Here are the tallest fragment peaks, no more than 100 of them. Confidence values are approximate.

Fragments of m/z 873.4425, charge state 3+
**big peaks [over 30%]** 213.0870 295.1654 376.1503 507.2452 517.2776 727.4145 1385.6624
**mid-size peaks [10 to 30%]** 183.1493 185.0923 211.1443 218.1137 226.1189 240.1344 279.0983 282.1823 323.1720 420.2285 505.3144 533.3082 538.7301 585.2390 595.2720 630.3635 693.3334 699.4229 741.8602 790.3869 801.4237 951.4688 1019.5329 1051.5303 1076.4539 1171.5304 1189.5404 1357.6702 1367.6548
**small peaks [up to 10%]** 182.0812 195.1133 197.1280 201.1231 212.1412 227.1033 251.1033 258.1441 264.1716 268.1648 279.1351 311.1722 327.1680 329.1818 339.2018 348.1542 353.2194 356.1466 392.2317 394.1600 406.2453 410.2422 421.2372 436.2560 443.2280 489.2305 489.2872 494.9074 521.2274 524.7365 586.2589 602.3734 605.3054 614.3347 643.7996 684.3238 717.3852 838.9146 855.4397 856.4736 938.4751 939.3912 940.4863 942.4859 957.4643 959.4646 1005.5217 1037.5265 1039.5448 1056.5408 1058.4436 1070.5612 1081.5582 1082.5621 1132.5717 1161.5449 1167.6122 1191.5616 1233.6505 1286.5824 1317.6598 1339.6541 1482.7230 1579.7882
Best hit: ENGFHPEGAHLPVPPPPQPIPDYI
Probability: 99%
Modified residues: none | Molecular formula: C123H176N30O34 | Monoisotopic mass: 2617.2965 Da | Bonds covered: 12 of 23 | Species: Hermetia illucens
Marked peaks:
507.2452 → y4
1385.6624 → b13
517.2776 → internal PPPPQ
376.1503 → internal PDY
295.1654 → y2
1189.5404 → b11
693.3334 → b13²⁺
323.1720 → internal PPQ
533.3082 → internal PPQPI
1357.6702 → a13
1367.6548 → b13-H2O
595.2720 → b11²⁺
951.4688 → b18²⁺
1076.4539 → b10
630.3635 → internal PPPQPI
585.2390 → b5
1171.5304 → b11-H2O
741.8602 → b14²⁺
790.3869 → b15²⁺
538.7301 → b10²⁺
717.3852 → y6
838.9146 → b16²⁺
684.3238 → b13-H2O²⁺
939.3912 → b9
339.2018 → internal QPI
1039.5448 → y9
605.3054 → internal PEGAHL
1233.6505 → y11
1161.5449 → a11
1482.7230 → b14
489.2305 → y4-H2O
1286.5824 → b12
436.2560 → internal PQPI
1058.4436 → b10-H2O
643.7996 → b12²⁺
942.4859 → y8
1056.5408 → b20²⁺

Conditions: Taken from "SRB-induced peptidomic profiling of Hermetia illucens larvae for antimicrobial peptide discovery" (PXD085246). Sample organism: Hermetia illucens. Sample details: material: whole larvae; time: fifth-instar larvae, 24 h after challenge; treatment: untreated control; extract: 8 M urea lysate, ultrafiltration filtrate (peptides). Peptides analyzed as is, no protease digest. The spectra come from Q Exactive HF-X, and fragmentation was by HCD.